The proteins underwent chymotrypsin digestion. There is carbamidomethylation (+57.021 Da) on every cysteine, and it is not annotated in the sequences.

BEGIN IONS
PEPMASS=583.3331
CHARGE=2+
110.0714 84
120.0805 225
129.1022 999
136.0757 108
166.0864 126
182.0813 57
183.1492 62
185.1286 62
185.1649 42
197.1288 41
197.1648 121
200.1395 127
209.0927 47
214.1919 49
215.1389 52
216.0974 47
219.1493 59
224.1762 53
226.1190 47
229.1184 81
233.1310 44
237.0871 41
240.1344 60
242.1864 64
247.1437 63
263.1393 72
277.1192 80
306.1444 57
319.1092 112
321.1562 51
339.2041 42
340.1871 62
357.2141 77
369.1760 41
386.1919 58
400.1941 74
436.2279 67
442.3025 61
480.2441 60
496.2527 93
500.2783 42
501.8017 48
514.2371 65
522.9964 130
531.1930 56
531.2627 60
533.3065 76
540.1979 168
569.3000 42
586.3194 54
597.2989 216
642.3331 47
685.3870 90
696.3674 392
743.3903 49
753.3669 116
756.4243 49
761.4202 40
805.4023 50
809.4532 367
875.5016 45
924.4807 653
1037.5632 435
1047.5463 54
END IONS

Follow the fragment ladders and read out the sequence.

The precursor, m/z 583.3331 with charge state 2+, has neutral mass 1164.652 Da.

Series: y; read from: C-terminus; start: water plus a proton (19.018):
y1 182.0813: +163.0635 = Y
y(n) 496.2527: +314.1714 = a gap consistent with K + W
y(n) 597.2989: +101.0462 = T
y(n) 696.3674: +99.0685 = V
y(n) 809.4532: +113.0858 = L/I
y(n) 924.4807: +115.0275 = D
y(n) 1037.5632: +113.0825 = L/I
What remains between the final y ion and the whole peptide (MH+)? 128.10 = K

b ions, from the N-terminus, starting at a proton (1.007):
b2 242.1864: +241.1791 = a gap consistent with K + L/I
b3 357.2141: +115.0277 = D

Result: KLDLVT{314.1714}Y, incomplete where a mass is shown. Mass does not tell L from I, so L stands for either.

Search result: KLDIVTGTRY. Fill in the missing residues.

314.1714 = GTR (calculated 314.170)
The whole peptide comes to 1164.650 Da, against 1164.652 measured.

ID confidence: near certain
Ions assigned: 136.0757 is immonium Y, 182.0813 is y1, 214.1919 is a2, 224.1762 is b2-H2O, 242.1864 is b2, 321.1562 is y2-NH3, 339.2041 is b3-H2O, 340.1871 is b3-NH3, 357.2141 is b3, 496.2527 is y4, 597.2989 is y5, 696.3674 is y6, 809.4532 is y7, 924.4807 is y8, 1037.5632 is y9